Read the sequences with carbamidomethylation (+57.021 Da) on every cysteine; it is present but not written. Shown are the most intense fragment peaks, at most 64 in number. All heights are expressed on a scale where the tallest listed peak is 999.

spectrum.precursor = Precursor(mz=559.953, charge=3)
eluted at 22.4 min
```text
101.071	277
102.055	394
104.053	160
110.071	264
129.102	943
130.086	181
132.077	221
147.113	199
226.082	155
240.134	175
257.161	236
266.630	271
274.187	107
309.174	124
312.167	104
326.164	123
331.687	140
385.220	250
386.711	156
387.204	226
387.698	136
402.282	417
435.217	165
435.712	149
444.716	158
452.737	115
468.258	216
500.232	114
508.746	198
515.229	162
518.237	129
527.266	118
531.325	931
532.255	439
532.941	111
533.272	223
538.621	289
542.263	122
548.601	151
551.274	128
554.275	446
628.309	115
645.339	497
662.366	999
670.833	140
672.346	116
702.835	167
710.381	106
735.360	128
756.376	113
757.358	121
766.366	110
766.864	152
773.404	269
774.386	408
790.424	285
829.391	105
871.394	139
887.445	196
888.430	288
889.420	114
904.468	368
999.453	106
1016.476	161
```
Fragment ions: 147.11 -> y1+ +K, 402.28 -> y3+ +VR, 531.33 -> y4+ +E, 662.37 -> y5+ +M, 331.69 -> y5++, 790.42 -> y6+ +Q, 904.47 -> y7+ +N, 452.74 -> y7++, 257.16 -> b2+ +KQ, 385.22 -> b3+ +Q, 532.26 -> b4+ +M[Oxidation], 266.63 -> b4++, 645.34 -> b5+ +L, 774.39 -> b6+ +E, 387.70 -> b6++, 888.43 -> b7+ +N, 444.72 -> b7++, 1016.48 -> b8+ +Q, 508.75 -> b8++, 766.37 -> b12++, 129.10 -> y1-H2O+, 130.09 -> y1-NH3+, 773.40 -> y6-NH3+, 386.71 -> y6-H2O++, 387.20 -> y6-NH3++, 887.45 -> y7-NH3+, 702.84 -> y11-NH3++, 766.86 -> y12-NH3++, 240.13 -> b2-NH3+, 468.26 -> b4-CH4SO+, 515.23 -> b4-NH3+, 628.31 -> b5-NH3+, 710.38 -> b6-CH4SO+, 756.38 -> b6-H2O+, 757.36 -> b6-NH3+, 871.39 -> b7-NH3+, 435.71 -> b7-H2O++, 999.45 -> b8-NH3+, 500.23 -> b8-NH3++, 538.62 -> precursor-CH4SO+++, 554.28 -> precursor-NH3+++, 101.07 -> Q immonium, 102.06 -> E immonium, 104.05 -> M immonium
Shortlist:
* KQQM[Oxidation]LENQMEVRK, 99%
Elemental formula: C68H120N22O23S2 | Intensity explained: 81% | Cleavages seen: 10 of 12 | Organism: Homo sapiens | Observed mass: 1676.837 Da | Stretches of unproven order: K1-Q2, V11-R12

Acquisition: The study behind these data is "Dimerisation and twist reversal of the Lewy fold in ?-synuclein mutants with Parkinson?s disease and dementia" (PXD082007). Sample species: Homo sapiens. Sample conditions: material: brain; extract: sarkosyl-insoluble fraction; clinical group: Parkinson's disease; method: label-free LC-MS/MS, Q Exactive Plus. The proteins underwent trypsin digestion. Acquired with HCD fragmentation.